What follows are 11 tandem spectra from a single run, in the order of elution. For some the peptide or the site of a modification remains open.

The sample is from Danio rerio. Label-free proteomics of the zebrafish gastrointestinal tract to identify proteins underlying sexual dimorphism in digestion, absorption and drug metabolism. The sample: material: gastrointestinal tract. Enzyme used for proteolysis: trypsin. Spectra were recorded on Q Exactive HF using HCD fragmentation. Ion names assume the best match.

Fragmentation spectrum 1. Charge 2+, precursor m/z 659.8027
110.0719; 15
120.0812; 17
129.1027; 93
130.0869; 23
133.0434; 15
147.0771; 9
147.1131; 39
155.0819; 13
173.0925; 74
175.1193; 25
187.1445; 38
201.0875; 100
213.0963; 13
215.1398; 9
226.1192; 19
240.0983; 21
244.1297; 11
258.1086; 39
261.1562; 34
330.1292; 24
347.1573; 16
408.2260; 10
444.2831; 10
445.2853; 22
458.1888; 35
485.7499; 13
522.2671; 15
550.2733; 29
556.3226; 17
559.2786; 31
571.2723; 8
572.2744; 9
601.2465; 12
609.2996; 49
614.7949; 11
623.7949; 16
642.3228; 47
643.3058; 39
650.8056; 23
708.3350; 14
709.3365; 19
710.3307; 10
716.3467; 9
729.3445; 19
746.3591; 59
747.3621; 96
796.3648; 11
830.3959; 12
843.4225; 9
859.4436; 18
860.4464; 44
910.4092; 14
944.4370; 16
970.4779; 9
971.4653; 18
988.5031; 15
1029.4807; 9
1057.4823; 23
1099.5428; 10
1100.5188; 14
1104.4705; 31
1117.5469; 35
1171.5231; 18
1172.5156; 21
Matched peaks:
  175.1193 y1+ +R
  556.3226 y5+
  716.3467 y6+ +C[+57.0215]
  830.3959 y7+ +N
  944.4370 y8+ +N
  1104.4705 y9+ +C[+57.0215]
  215.1398 b2+ +TI
  187.1445 a2+
  650.8056 p-H2O++
  133.0434 Imm-C(cam)
Best match: TIC[+57.0215]NNC[+57.0215]GPVQR (high, 90%)
Modifications: carbamidomethylation on C3 and carbamidomethylation on C6
Elemental formula: C51H87N19O18S2
Monoisotopic mass: 1317.5918 Da
Intensity explained: 12%
Cleavage: one end was not made by the enzyme
Stretches of unproven order: T1-I2, G7-Q10

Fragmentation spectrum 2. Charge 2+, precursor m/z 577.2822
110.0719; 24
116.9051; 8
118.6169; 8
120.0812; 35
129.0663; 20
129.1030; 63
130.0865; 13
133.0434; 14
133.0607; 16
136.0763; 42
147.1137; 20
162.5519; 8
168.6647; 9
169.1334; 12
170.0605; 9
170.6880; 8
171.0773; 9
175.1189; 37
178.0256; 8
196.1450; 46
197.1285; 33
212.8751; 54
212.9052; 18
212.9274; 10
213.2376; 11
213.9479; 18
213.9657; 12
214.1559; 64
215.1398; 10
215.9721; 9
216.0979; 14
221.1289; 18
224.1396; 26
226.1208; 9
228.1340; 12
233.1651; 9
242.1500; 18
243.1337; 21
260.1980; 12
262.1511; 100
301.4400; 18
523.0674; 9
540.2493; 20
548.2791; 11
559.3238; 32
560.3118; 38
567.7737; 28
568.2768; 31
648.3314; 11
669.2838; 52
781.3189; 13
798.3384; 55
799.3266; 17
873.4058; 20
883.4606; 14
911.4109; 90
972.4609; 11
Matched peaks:
  175.1189 y1+ +R
  262.1511 y2+ +S
  669.2838 y5+ +EYD
  911.4109 y7+ +LE
  242.1500 b2+ +QI
  224.1396 b2-H2O+
  873.4058 b7-H2O+
  214.1559 a2+
  567.7737 p-H2O++
  215.1398 int. LE-CO
  243.1337 int. LE
  136.0763 Imm-Y
  568.2768 p-H2O++ isotope
Best match: QILEEYDSR picked at isotope +1 (very high, 99%)
Modifications: none
Elemental formula: C49H77N13O19
Monoisotopic mass: 1151.5459 Da
Intensity explained: 40%
Stretches of unproven order: Q1-I2, L3-E4, E5-D7

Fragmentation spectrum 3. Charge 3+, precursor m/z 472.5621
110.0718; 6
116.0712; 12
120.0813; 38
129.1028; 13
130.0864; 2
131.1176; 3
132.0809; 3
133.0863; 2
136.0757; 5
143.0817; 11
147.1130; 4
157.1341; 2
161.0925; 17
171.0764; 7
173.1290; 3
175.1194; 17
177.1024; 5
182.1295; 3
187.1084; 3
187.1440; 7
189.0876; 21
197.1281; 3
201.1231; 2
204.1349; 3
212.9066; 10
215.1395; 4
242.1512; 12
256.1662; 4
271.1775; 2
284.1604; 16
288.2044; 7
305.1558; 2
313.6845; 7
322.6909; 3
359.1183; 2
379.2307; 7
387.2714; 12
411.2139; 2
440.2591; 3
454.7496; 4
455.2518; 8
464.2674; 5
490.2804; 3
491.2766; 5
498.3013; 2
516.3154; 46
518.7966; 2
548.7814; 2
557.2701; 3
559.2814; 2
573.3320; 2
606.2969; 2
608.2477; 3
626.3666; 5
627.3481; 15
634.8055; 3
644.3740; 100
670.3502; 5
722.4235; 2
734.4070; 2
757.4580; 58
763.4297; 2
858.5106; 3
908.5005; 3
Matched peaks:
  147.1130 y1+ +K
  440.2591 y3+ +H[+57.0215]V
  763.4297 y6+ +SHV
  491.2766 y8++ +AF
  548.7814 y9++ +D
  606.2969 y10++ +D
  634.8055 y11++ +G
  129.1028 y1-H2O+
  130.0864 y1-NH3+
  177.1024 a2+
  110.0718 Imm-H
  120.0813 Imm-F
Best match: FGDDAFSHVH[+57.0215]VK (very low, 35%)

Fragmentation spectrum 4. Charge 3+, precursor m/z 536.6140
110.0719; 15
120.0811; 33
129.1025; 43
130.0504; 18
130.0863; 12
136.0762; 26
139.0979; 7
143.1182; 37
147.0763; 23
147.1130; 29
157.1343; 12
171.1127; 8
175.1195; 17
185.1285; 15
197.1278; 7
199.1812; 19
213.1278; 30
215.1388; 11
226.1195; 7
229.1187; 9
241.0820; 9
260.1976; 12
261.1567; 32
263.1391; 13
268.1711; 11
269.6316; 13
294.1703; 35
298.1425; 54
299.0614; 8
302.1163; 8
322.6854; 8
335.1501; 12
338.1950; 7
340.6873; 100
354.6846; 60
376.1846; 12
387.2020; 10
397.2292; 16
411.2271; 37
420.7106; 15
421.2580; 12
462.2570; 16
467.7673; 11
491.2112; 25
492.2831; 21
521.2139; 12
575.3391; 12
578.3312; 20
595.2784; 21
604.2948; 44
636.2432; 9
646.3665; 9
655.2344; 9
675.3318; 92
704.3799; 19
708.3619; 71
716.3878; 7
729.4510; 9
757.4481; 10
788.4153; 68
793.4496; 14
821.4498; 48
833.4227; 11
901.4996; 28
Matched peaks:
  147.1130 y1+ +K
  260.1976 y2+ +L
  462.2570 y4+ +DS
  575.3391 y5+ +I
  704.3799 y6+ +E
  833.4227 y7+ +E
  421.2580 b4+
  646.3665 b6+ +PQ
  129.1025 y1-H2O+
  130.0863 y1-NH3+
  110.0719 Imm-H
Best match: VIHAPQEEEIDSLK (high, 90%)
Modifications: none
Elemental formula: C70H114N18O25
Monoisotopic mass: 1606.8203 Da
Intensity explained: 13%
Cleavage: one end was not made by the enzyme
Stretches of unproven order: V1-A4, P5-Q6, D11-S12

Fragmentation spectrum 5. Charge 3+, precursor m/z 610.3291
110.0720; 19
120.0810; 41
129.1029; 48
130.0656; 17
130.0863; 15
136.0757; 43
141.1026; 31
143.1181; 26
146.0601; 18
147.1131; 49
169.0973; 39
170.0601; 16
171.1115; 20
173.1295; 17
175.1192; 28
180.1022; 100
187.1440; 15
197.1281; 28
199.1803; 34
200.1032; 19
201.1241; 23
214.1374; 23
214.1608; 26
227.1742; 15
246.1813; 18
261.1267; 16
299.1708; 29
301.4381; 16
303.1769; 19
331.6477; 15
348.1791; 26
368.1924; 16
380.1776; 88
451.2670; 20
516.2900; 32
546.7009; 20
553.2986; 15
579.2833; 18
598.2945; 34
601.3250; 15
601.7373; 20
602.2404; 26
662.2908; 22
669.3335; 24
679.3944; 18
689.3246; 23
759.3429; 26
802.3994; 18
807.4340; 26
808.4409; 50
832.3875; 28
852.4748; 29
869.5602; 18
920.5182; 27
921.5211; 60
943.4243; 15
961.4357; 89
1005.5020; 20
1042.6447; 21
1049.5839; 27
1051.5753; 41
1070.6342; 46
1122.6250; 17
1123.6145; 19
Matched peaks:
  175.1192 y1+ +R
  303.1769 y3+ +GA
  662.2908 y6+ +PM[+15.9949]N[+0.9840]
  331.6477 y6++
  759.3429 y7+ +P
  380.1776 y7++
  227.1742 b2+ +IL
  869.5602 b7+
  1070.6342 b9+ +SN
  598.2945 y6-CH4SO+
  348.1791 y7-CH4SO++
  199.1803 a2+
  1042.6447 a9+
  136.0757 Imm-Y
Best match: ILIRPIYSNPPM[+15.9949]N[+0.9840]GAR (low, 60%)

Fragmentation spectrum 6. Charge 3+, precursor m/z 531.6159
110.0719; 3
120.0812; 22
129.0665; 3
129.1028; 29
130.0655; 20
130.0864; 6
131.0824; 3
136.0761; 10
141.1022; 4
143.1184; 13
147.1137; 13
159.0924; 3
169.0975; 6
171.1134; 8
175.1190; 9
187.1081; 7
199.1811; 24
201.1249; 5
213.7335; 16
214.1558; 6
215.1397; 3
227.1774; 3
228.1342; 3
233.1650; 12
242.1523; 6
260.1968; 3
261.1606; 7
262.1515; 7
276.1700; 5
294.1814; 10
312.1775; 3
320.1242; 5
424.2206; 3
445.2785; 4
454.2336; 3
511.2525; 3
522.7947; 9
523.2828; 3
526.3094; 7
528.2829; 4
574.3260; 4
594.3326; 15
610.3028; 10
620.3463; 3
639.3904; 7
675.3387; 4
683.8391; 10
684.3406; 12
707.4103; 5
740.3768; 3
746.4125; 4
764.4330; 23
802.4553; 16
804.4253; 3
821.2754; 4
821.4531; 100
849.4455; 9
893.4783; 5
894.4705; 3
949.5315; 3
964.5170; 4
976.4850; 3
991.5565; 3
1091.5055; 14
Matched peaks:
  147.1137 y1+ +K
  260.1968 y2+ +I
  445.2785 y4+ +NA
  574.3260 y5+ +E
  976.4850 y8+ +C[+57.0215]EL
  1091.5055 y9+ +D
  610.3028 y10++ +K
  683.8391 y11++ +F
  740.3768 y12++ +I
  227.1774 b2+ +II
  129.1028 y1-H2O+
  130.0864 y1-NH3+
  199.1811 a2+
  120.0812 Imm-F
  684.3406 y11++ isotope
Best match: IIFKDC[+57.0215]ELENAIK (very high, 98%)
Modifications: carbamidomethylation on C6
Elemental formula: C71H117N17O22S
Monoisotopic mass: 1591.8280 Da
Intensity explained: 27%
Cleavage: one end was not made by the enzyme
Stretches of unproven order: C6-L8, N10-A11

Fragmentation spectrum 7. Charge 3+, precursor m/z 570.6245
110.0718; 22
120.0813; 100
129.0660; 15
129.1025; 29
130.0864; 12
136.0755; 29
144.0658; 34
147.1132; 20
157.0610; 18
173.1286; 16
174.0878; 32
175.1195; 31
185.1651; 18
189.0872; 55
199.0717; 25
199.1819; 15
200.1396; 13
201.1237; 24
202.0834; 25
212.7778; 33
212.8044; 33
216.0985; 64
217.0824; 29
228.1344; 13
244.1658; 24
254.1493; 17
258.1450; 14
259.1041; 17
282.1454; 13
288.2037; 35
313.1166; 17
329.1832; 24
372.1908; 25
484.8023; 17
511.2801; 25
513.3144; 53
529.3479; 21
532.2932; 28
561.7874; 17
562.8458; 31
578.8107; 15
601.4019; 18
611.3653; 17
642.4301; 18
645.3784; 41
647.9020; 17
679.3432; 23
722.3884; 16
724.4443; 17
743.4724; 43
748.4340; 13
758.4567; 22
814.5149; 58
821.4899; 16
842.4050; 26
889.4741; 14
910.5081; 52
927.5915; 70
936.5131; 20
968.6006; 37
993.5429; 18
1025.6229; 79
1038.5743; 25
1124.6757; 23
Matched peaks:
  175.1195 y1+ +R
  288.2037 y2+ +I
  611.3653 y5+ +SHV
  724.4443 y6+ +L
  910.5081 y8+ +GE
  1038.5743 y9+ +Q
  202.0834 b2+ +NS
  511.2801 y9-NH3++
  174.0878 a2+
  110.0718 Imm-H
Best match: NSN[+0.9840]GANLQGELSHVIR (low, 60%); or NSNGAN[+0.9840]LQGELSHVIR (very low, 10%)

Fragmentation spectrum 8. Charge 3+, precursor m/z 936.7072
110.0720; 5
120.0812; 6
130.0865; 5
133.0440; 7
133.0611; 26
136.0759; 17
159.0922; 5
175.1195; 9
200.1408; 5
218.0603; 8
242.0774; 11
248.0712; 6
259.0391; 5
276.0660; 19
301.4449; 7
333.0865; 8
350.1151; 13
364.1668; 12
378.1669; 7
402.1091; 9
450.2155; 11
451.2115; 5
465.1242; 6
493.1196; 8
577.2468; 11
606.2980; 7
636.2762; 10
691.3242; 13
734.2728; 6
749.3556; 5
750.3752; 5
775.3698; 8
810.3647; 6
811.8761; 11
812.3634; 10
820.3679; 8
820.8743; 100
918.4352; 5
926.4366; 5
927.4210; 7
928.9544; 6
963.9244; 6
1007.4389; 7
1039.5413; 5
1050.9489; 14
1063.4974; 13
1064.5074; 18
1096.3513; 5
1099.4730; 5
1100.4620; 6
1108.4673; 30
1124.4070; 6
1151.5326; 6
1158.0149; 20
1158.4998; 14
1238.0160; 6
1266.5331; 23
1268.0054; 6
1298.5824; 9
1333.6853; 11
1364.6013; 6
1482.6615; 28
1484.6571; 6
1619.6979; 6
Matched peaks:
  364.1668 y3+ +GC[+57.0215]K
  606.2980 y5+ +LE
  1482.6615 y12+
  810.3647 y13++ +H
  963.9244 y16++ +GSY
  1007.4389 y17++ +S
  1050.9489 y18++ +S
  1108.4673 y19++ +D
  1158.0149 y20++ +V
  1238.0160 y21++ +C[+57.0215]
  1266.5331 y22++ +G
  276.0660 b2+ +DC[+57.0215]
  333.0865 b3+ +G
  493.1196 b4+ +C[+57.0215]
  130.0865 y1-NH3+
  1099.4730 y19-H2O++
  248.0712 a2+
  465.1242 a4+
  110.0720 Imm-H
  133.0440 Imm-C(cam)
  136.0759 Imm-Y
  159.0922 Imm-W
Best match: DC[+57.0215]GC[+57.0215]VDSSGSYHPVDESWYLEGC[+57.0215]K picked at isotope +1 (high, 90%)
Modifications: carbamidomethylation on C2, carbamidomethylation on C4 and carbamidomethylation on C23
Elemental formula: C117H167N31O44S3
Monoisotopic mass: 2806.0945 Da
Intensity explained: 36%
Stretches of unproven order: D1-C2, G9-Y11, P13-Y19, L20-E21, G22-K24

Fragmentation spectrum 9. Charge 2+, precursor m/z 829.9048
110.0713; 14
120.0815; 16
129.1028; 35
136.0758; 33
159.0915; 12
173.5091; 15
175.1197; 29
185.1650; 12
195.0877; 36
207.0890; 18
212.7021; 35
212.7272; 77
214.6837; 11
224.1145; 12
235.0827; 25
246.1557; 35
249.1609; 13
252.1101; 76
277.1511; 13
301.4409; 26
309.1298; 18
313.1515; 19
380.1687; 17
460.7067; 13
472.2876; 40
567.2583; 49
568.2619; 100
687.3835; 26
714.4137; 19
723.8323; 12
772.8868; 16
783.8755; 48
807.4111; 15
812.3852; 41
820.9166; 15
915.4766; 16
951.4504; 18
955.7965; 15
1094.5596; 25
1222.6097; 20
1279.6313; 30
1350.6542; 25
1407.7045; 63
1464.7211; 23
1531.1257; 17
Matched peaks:
  175.1197 y1+ +R
  246.1557 y2+ +A
  1094.5596 y9+
  1222.6097 y11+ +GA
  1279.6313 y12+ +G
  1350.6542 y13+ +A
  1407.7045 y14+ +G
  252.1101 b2+ +GH[+57.0215]
  309.1298 b3+ +G
  380.1687 b4+ +A
  224.1145 a2+
  110.0713 Imm-H
  120.0815 Imm-F
  159.0915 Imm-W
Best match: GH[+57.0215]GAGGASIVTFWDAR (low, 60%); or [+57.0215]-GHGAGGASIVTFWDAR (very low, 10%)
The peaks do not settle the modification site.

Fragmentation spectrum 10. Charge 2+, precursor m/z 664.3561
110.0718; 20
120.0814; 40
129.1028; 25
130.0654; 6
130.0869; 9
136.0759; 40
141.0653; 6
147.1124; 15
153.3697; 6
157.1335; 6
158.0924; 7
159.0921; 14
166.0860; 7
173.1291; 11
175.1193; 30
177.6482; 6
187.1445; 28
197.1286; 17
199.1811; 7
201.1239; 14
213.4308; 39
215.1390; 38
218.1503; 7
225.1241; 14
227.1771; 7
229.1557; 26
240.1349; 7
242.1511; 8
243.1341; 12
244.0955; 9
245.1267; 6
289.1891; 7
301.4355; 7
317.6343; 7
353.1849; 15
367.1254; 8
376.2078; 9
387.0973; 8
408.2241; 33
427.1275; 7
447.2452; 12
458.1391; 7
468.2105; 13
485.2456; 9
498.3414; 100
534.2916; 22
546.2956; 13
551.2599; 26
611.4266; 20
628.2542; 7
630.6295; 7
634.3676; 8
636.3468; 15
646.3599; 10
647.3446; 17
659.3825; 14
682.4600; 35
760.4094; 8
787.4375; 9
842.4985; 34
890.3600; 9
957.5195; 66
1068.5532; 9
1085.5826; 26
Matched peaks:
  175.1193 y1+ +R
  498.3414 y4+ +PLL
  611.4266 y5+ +L
  682.4600 y6+ +A
  842.4985 y7+ +C[+57.0215]
  957.5195 y8+ +D
  1085.5826 y9+ +Q
  243.1341 b2+ +EL
  158.0924 y1-NH3+
  1068.5532 y9-NH3+
  534.2916 y9-H2O++
  225.1241 b2-H2O+
  353.1849 b3-H2O+
  468.2105 b4-H2O+
  215.1390 a2+
  199.1811 int. LL-CO
  227.1771 int. LL
  242.1511 int. LQ
  244.0955 int. QD
Best match: ELQDC[+57.0215]ALPLLR (very high, 99%)
Modifications: carbamidomethylation on C5
Elemental formula: C57H98N16O18S
Monoisotopic mass: 1326.6966 Da
Intensity explained: 44%
Cleavage: one end was not made by the enzyme
Stretches of unproven order: E1-L2, P8-L10

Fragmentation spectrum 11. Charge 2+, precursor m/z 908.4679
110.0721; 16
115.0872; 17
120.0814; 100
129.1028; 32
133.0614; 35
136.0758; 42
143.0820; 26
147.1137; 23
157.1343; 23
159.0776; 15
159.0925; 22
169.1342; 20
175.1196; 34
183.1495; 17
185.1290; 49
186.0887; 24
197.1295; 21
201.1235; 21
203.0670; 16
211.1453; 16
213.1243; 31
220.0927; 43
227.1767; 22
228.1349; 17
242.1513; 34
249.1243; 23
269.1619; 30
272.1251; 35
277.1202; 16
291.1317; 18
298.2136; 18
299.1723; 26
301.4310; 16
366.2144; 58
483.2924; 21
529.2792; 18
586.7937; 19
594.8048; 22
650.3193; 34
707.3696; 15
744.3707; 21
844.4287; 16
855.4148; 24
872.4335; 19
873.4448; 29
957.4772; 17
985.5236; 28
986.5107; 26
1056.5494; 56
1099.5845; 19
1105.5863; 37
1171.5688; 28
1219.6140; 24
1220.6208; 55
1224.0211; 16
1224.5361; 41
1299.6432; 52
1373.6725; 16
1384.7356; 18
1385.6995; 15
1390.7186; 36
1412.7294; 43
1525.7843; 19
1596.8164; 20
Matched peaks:
  133.0614 y1+ +N
  220.0927 y2+ +S
  291.1317 y3+ +A
  1373.6725 y11+
  201.1235 b2+ +VT
  957.4772 b7+
  1056.5494 b8+ +V
  1171.5688 b9+ +D
  1299.6432 b10+ +Q
  650.3193 b10++
  1412.7294 b11+ +I
  1525.7843 b12+ +L
  1596.8164 b13+ +A
  203.0670 y2-NH3+
  298.2136 int. ILA
  159.0925 Imm-W
Best match: VTELRD[+57.0215]WVDQILASN (low, 55%); or VTE[+57.0215]LRDWVDQILASN (very low, 15%)
The peaks do not settle the modification site.